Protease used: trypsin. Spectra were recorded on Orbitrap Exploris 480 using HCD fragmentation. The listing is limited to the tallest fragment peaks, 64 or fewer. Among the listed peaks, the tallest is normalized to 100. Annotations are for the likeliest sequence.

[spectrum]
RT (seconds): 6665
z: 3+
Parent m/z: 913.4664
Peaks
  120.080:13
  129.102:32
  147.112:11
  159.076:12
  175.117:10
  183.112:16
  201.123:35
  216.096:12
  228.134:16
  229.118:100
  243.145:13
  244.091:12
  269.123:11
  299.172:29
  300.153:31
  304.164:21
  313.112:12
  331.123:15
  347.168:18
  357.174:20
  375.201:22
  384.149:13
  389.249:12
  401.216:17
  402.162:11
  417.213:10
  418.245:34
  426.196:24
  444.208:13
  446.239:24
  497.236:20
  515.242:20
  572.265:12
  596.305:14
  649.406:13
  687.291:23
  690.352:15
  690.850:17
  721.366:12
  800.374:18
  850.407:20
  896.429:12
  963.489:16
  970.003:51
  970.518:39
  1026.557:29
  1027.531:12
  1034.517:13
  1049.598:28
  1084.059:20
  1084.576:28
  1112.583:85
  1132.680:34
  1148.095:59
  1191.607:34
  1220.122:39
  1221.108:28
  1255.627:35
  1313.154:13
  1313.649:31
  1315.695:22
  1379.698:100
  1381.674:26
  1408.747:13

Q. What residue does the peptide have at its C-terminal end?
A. K, lysine.

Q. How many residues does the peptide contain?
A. Length: 25 residues.

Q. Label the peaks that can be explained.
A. 147.112 y1+; 389.249 y3+; 649.406 y5+; 1049.598 y9+; 1408.747 y12+; 970.003 y16++; 1026.557 y17++; 1084.059 y18++; 1112.583 y19++; 1148.095 y20++; 1191.607 y21++; 1220.122 y22++; 1255.627 y23++; 1313.154 y24++; 229.118 b2+; 300.153 b3+; 357.174 b4+; 444.208 b5+; 515.242 b6+; 572.265 b7+; 687.291 b8+; 800.374 b9+; 129.102 y1-H2O+; 426.196 b5-H2O+; 497.236 b6-H2O+; 201.123 a2+; 159.076 int(SA); 216.096 int(AGS); 243.145 int(NK); 244.091 int(DAG); 331.123 int(DAGS); 120.080 immonium F; 1313.649 y24++ isotope

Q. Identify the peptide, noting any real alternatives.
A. LDAGSAGDIITC(cam)RPFDASLELFNKK - very high, 99%
Another precursor seems to contribute: FGVAAPTFAIEGM(ox)TLAGR (2+, m/z 912.97): 175.117 y1+; 304.164 b3+; 375.201 b4+; 446.239 b5+; 721.366 y7+; 850.407 y8+; 963.489 y9+; 1379.698 y13+